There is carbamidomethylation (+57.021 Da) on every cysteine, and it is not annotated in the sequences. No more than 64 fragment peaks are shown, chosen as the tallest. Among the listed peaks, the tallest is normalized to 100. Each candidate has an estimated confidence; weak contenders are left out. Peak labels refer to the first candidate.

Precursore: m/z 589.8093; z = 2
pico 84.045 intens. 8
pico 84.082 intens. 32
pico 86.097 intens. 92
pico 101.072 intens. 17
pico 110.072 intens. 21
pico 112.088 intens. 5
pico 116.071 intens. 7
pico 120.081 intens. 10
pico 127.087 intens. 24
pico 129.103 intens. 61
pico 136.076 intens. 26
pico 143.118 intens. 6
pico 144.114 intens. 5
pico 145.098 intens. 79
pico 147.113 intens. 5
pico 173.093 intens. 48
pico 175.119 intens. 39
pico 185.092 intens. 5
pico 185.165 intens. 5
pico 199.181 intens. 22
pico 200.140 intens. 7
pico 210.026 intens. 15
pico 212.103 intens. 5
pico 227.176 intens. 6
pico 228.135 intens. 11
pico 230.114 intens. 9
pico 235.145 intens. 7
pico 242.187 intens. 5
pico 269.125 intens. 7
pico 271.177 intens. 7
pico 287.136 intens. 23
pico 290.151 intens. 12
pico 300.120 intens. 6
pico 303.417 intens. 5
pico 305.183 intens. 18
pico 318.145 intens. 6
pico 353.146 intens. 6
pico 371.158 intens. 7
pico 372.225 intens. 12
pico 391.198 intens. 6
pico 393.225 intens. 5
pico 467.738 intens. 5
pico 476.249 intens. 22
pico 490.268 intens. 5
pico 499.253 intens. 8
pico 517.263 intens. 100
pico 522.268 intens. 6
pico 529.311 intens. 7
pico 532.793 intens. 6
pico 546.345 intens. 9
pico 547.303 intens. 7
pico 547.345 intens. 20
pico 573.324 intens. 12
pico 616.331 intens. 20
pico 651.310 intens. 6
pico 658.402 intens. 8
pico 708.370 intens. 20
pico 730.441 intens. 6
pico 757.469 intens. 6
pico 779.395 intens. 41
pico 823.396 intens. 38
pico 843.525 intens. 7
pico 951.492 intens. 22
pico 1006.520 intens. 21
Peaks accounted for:
y1 147.113
y3 305.183
y5 517.263
y6 616.331
y7 779.395
y10 1006.520
b2 173.093
b3 230.114
b4 287.136
y1-H2O 129.103
y2-H2O 200.140
y5-H2O 499.253
b3-H2O 212.103
b4-H2O 269.125
a2 145.098
internal-GGI 228.135
internal-PDS 300.120
internal-PDSA 371.158
internal-GGIY 391.198
imm K-NH3 84.082
imm L/I 86.097
imm Y 136.076
Proposed sequence: TAGGIYVPDSAK
Confidence in the match: 0.99
Formula: C52H83N13O18
Theoretical neutral mass: 1177.5979 Da
Precursor mass error: +5.2 ppm
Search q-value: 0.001
Source protein: Co-chaperonin GroES (groS, A0A0S4KUC6)
Protein positions: 33-44
Organism: Candidatus Nitrospira
Precursor neutral mass: 1177.604 Da

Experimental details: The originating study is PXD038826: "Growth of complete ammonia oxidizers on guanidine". The sample comes from Candidatus Nitrospira inopinata. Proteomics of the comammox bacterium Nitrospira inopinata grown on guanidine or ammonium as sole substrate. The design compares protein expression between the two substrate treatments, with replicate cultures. Protein digestion was performed with trypsin. Recorded with HCD fragmentation (instrument: Q Exactive HF).